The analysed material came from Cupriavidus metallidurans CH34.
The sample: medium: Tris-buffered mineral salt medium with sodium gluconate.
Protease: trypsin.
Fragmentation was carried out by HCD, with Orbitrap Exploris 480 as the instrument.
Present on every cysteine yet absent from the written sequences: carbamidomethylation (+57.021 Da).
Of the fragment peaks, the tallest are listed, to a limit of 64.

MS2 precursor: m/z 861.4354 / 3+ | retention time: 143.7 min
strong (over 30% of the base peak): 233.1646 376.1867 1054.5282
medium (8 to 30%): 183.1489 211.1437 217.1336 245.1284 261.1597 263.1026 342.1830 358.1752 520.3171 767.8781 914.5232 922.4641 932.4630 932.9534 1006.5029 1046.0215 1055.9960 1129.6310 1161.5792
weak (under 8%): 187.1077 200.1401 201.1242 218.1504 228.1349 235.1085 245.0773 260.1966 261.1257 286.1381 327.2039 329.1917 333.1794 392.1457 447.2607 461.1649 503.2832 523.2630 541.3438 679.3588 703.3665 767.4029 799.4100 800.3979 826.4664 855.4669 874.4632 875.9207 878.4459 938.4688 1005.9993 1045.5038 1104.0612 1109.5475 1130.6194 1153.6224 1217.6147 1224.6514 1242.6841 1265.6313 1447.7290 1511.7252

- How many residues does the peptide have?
  The peptide has 23 residues.

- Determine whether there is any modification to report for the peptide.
  No, none to report.

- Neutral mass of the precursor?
  A neutral mass of 2581.284 Da follows from (m/z − 1.00728) × 3.

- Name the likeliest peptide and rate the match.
  FLDVPFLTDEEREIAQGVGGYAR (99%)

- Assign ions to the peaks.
  523.2630 → y5
679.3588 → y7
878.4459 → y9
703.3665 → y13 2+
767.8781 → y14 2+
875.9207 → y16 2+
932.4630 → y17 2+
1005.9993 → y18 2+
1054.5282 → y19 2+
1104.0612 → y20 2+
1161.5792 → y21 2+
261.1597 → b2
376.1867 → b3
1046.0215 → y19-NH3 2+
358.1752 → b3-H2O
233.1646 → a2
217.1336 → int. PF-CO
235.1085 → int. YA
245.0773 → int. DE
245.1284 → int. PF
1006.5029 → y18 2+ isotope